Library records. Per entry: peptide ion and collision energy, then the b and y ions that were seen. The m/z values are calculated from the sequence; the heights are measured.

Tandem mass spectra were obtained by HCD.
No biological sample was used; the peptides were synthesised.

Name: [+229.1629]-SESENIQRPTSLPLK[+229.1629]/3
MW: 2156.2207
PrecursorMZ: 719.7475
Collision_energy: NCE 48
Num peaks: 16
293.710 2 y3++
317.202 46 b1
376.276 100 y1
446.245 55 b2
489.360 23 y2
533.277 35 b3
586.413 66 y3
587.307 2 b8++
662.319 53 b4
699.497 5 y4
776.362 70 b5
786.529 3 y5
887.576 2 y6
889.446 11 b6
984.629 3 y7
1017.505 8 b7

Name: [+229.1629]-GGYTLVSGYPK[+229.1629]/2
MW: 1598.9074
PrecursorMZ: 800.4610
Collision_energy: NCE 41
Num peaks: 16
287.192 14 b1
344.213 25 b2
376.276 23 y1
473.328 100 y2
507.276 40 b3
608.324 76 b4
636.392 7 y3
693.413 35 y4
721.408 57 b5
780.445 15 y5
820.477 26 b6
879.514 7 y6
907.509 15 b7
964.530 14 b8
992.598 2 y7
1127.593 5 b9

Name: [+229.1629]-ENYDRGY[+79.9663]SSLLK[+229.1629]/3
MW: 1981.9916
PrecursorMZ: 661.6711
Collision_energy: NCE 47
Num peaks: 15
359.213 49 b1
376.276 100 y1
454.227 10 b5++
473.256 49 b2
482.738 3 b6++
489.360 61 y2
602.444 13 y3
604.253 4 b7++
616.834 5 y8++
636.319 19 b3
689.476 13 y4
691.285 4 b9++
751.346 41 b4
776.508 11 y5
1076.559 4 y7

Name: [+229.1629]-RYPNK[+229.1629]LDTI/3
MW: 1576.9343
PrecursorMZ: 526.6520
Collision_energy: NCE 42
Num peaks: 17
132.102 44 y1
193.639 100 b1++
233.150 56 y2
275.171 19 b2++
380.719 25 b4++
386.271 50 b1
466.784 25 y6++
515.311 12 y7++
549.335 12 b2
559.348 44 b5++
596.842 37 y8++
615.890 12 b6++
646.387 19 b3
673.403 37 b7++
760.430 44 b4
818.518 12 y5
1029.614 12 y7

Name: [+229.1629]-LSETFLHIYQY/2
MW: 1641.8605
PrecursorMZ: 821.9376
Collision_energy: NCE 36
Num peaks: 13
310.140 2 y2
343.254 3 b1
430.286 1 b2
529.298 31 b7++
559.329 5 b3
585.840 6 b8++
660.377 17 b4
667.371 2 b9++
723.346 1 y5
807.445 61 b5
920.529 100 b6
1057.588 8 b7
1170.672 1 b8

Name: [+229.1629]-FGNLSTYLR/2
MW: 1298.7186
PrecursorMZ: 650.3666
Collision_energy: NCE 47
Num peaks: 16
175.119 100 y1
288.203 10 y2
377.239 20 b1
434.260 21 b2
451.266 9 y3
462.251 2 y8++
548.303 81 b3
552.314 5 y4
639.346 6 y5
661.387 25 b4
748.419 25 b5
752.430 3 y6
849.467 11 b6
866.473 2 y7
923.495 6 y8
1125.614 2 b8

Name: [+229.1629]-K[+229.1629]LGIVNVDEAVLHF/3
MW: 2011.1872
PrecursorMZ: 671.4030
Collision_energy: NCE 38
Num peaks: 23
166.086 1 y1
294.218 4 b1++
303.145 76 y2
350.760 3 b2++
379.270 16 b3++
416.229 9 y3
435.812 23 b4++
485.347 23 b5++
515.298 1 y4
542.368 53 b6++
587.428 4 b1
591.902 27 b7++
649.416 84 b8++
713.937 100 b9++
749.456 80 b10++
757.534 2 b3
798.990 13 b11++
855.532 1 b12++
870.618 4 b4
969.686 3 b5
1083.729 2 b6
1182.797 1 b7
1497.904 1 b10

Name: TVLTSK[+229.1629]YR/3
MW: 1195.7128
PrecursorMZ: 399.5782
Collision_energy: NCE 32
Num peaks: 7
175.119 25 y1
201.123 9 b2
391.740 6 y4++
442.264 22 y5++
498.806 100 y6++
548.340 8 y7++
782.472 2 y4

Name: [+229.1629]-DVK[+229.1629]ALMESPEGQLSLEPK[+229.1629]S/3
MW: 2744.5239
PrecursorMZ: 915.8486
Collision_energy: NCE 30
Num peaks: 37
345.197 6 b1
401.265 2 b3++
436.784 4 b4++
463.308 3 y2
493.326 15 b5++
501.805 2 y7++
558.846 17 b6++
560.361 100 y3
623.367 45 b7++
666.883 62 b8++
689.403 30 y4
707.393 23 y11++
750.909 4 y12++
779.931 29 b10++
801.523 2 b3
802.487 20 y5
808.442 22 b11++
872.471 80 b12++
889.519 54 y6
929.013 60 b13++
972.529 31 b14++
973.011 24 y16++
985.645 5 b5
1002.603 20 y7
1029.071 12 b15++
1093.593 42 b16++
1116.685 4 b6
1130.662 3 y8
1187.683 11 y9
1201.174 3 y18++
1245.728 10 b7
1316.726 3 y10
1332.760 15 b8
1413.779 11 y11
1500.811 6 y12
1558.855 3 b10
1615.877 2 b11

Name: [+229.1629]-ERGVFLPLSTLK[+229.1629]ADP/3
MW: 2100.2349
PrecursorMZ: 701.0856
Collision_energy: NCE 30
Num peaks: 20
116.071 38 y1
231.098 15 y2
409.740 8 b5++
466.282 46 b6++
514.808 54 b7++
515.314 23 b2
571.350 100 b8++
585.850 15 y9++
614.866 46 b9++
659.393 31 y4
665.390 31 b10++
721.932 23 b11++
772.477 15 y5
873.524 23 y6
900.561 23 b12++
931.556 31 b6
936.080 15 b13++
960.556 38 y7
993.593 38 b14++
1170.693 15 y9

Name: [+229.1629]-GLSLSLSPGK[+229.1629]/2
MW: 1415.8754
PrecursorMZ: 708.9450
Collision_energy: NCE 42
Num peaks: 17
287.192 50 b1
376.276 28 y1
400.276 39 b2
433.297 10 y2
487.308 56 b3
530.350 100 y3
600.392 29 b4
617.382 39 y4
687.424 47 b5
730.466 8 y5
800.508 18 b6
817.498 13 y6
887.540 19 b7
930.582 4 y7
1017.614 4 y8
1041.614 1 b9
1130.698 1 y9

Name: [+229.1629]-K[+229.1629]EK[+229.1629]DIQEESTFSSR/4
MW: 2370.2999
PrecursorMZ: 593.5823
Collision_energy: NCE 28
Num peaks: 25
175.119 5 y1
294.218 2 b1++
349.183 5 y3
358.581 2 b3+++
358.739 3 b2++
396.923 100 b4+++
434.618 11 b5+++
477.304 21 b6+++
496.251 10 y4
520.318 25 b7+++
563.333 37 b8+++
592.343 17 b9+++
597.299 6 y5
626.026 9 b10+++
651.423 4 b5++
675.049 5 b11+++
684.331 14 y6
704.059 4 b12+++
733.070 5 b13+++
779.974 3 b7++
813.374 9 y7
828.426 3 y12++
844.495 3 b8++
942.416 6 y8
1183.559 11 y10

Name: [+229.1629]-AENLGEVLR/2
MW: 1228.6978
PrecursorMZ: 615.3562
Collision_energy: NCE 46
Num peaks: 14
175.119 100 y1
288.203 12 y2
301.207 29 b1
387.271 24 y3
430.250 36 b2
544.293 90 b3
573.336 10 y5
657.377 25 b4
686.420 8 y6
714.398 55 b5
800.462 13 y7
843.441 54 b6
929.505 4 y8
942.509 3 b7